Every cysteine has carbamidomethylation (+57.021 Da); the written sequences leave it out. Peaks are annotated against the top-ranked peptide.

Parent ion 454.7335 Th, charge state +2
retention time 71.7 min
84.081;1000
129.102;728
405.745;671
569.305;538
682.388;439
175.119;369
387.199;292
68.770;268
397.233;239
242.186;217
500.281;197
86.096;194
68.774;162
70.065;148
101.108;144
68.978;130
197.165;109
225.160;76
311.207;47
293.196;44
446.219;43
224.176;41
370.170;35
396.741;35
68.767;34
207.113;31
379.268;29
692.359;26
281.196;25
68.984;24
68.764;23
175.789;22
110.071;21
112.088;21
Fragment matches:
  70.065 immonium P
  84.081 immonium K-NH3
  86.096 immonium L/I
  101.108 a1+
  112.088 immonium R-NH3
  175.119 y1+
  224.176 b2-H2O+
  225.160 b2-NH3+
  242.186 b2+
  311.207 b3-H3PO4+
  370.170 y3-NH3+
  387.199 y3+
  405.745 precursor-H3PO4++
  446.219 precursor-NH3++
  500.281 y4+
  569.305 y5-H3PO4+
  682.388 y6-H3PO4+
Proposed peptide: KLS(+79.97)IPDR [0.99]
PTMs: phosphorylation on S3; Calculated monoisotopic mass: 907.4528 Da; Mass error: -0.4 ppm; Share of listed intensity explained: 70%; Backbone bonds with an ion: 4 of 6; Protein match: Pharyngeal MARGginal cell marker (marg-1, H2KZY6); Position in protein: 147-153; Order not fixed by the main ion series: K1-L2, P5-D6

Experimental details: Origin (species): Caenorhabditis elegans. Sample details: material: whole animals, neuronal proteins labelled by TurboID; genotype: pan-neuronal pkc-1(A160E) gain of function; pan-neuronal TurboID; time: young adult; extract: streptavidin-enriched proteins, phosphopeptides. Proteins were digested with trypsin. Acquisition details: instrument Q Exactive HF, fragmentation HCD.